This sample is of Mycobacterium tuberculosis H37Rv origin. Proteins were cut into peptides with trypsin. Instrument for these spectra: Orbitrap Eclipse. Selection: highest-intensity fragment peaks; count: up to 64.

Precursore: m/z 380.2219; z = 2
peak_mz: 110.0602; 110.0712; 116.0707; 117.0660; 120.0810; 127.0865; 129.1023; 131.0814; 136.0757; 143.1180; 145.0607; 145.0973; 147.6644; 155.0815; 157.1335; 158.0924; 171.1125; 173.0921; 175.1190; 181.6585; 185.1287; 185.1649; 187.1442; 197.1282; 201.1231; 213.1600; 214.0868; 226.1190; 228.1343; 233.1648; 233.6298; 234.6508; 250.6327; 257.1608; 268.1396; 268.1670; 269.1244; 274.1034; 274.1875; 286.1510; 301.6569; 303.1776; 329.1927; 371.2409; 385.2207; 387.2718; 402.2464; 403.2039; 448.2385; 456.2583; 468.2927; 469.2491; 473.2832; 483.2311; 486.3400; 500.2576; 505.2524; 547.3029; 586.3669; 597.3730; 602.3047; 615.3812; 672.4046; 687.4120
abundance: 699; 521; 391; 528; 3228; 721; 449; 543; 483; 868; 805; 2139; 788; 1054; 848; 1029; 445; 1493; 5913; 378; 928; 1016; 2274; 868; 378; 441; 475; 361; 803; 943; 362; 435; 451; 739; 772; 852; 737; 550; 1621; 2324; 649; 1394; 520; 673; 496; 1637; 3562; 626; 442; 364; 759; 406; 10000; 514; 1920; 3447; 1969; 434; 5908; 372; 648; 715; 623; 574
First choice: SGEVIVR
Conf.: 0.99
Mods: none
Calculated mass: 758.4287 Da
Matched intensity: 21%
Bonds covered: 6 of 6
From protein: Lipid II isoglutaminyl synthase (glutamine-hydrolyzing) subunit MurT (murT, I6Y4C7)
Position in protein: 199-205
Organism: Mycobacterium tuberculosis
Measured neutral mass: 758.429 Da
Order not shown by the fragments: none
Fragment matches: 117.0660 -> a2 | 145.0607 -> b2 | 158.0924 -> y1-NH3 | 175.1190 -> y1 | 257.1608 -> y2-NH3 | 274.1034 -> b3 | 274.1875 -> y2 | 387.2718 -> y3 | 486.3400 -> y4 | 597.3730 -> y5-H2O | 615.3812 -> y5 | 672.4046 -> y6